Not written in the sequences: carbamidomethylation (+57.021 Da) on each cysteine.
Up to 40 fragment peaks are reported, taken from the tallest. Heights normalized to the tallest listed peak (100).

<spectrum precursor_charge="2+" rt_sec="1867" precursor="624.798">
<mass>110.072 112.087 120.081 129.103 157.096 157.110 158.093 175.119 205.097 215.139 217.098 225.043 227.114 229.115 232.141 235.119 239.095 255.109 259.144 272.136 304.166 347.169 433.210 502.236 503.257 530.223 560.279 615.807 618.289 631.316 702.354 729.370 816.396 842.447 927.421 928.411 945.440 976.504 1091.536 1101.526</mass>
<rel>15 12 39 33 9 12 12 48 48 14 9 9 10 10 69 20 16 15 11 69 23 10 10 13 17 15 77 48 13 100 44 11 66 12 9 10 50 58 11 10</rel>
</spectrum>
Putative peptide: FGVENAAGGVDGR
Posterior probability: 0.90
Chemical formula: C52H81N17O19
Monoisotopic mass: 1247.5895 Da
Intensity explained: 68%
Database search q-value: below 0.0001
Neutral mass: 1247.581 Da
Stretches of unproven order: G9-V10
Fragment annotation:
imm. R-NH3	112.087
imm. F	120.081
int(GV-CO)	129.103
int(GV)	157.096
y(1)-H2O	157.110
y(1)-NH3	158.093
y(1)	175.119
b(2)	205.097
y(2)	232.141
b(3)	304.166
y(3)	347.169
b(4)	433.210
y(5)	503.257
b(5)-NH3	530.223
y(6)	560.279
b(6)	618.289
y(7)	631.316
y(8)	702.354
y(9)	816.396
y(10)-H2O	927.421
y(10)-NH3	928.411
y(10)	945.440
y(12)	1101.526
Probable second peptide in the scan: RDPNFVLCAR, 2+, precursor 624.32. Ions: b(2) 272.136, b(6) 729.370, b(7) 842.447, y(8) 976.504, y(9) 1091.536

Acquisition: Source species: Frankia alni ACN14a. The sample: strain: ACN14a. The proteins were cleaved with trypsin. Measured on Q Exactive.